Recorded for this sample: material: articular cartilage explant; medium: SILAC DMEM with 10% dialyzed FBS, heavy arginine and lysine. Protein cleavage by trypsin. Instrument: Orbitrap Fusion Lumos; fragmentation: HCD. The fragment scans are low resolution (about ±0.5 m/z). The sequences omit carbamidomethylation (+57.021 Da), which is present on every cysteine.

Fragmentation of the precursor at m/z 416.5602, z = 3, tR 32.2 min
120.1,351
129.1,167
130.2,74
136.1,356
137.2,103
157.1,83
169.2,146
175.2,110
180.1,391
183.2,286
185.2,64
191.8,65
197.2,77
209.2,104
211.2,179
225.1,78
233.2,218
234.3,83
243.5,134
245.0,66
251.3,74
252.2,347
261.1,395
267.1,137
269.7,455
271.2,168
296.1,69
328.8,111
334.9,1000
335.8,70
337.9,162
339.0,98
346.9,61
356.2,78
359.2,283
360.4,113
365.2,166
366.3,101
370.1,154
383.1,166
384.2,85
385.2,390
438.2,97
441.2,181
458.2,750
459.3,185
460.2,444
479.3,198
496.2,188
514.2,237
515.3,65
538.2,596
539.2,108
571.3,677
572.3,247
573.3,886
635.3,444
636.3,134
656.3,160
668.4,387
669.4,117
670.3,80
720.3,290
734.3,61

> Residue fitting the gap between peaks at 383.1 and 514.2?
Spacing 131.1 -> methionine (M), residue mass 131.0.

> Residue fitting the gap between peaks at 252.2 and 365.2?
With a residue mass of 113.1, leucine or isoleucine (L/I) matches the gap of 113.0.

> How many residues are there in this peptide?
Residues: 12.

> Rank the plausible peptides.
1. AHSSMVGVNLPK[Label:13C(6)15N(2)] | firm

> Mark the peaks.
183.2,y3++ or b4-H2O++
209.2,b2+
252.2,y2+
296.1,b3+
365.2,y3+
383.1,b4+
385.2,b8++
479.3,y4+
496.2,b5-H2O+
514.2,b5+
515.3,b5+ 13C
635.3,y6+
636.3,y6+ 13C
734.3,y7+

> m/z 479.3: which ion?
The signal at m/z 479.3 corresponds to y4+, namely the last 4 residues (NLPK), charge 1+.

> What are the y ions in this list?
y2, y3, y4, y6 and y7.

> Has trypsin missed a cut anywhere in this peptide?
No, none.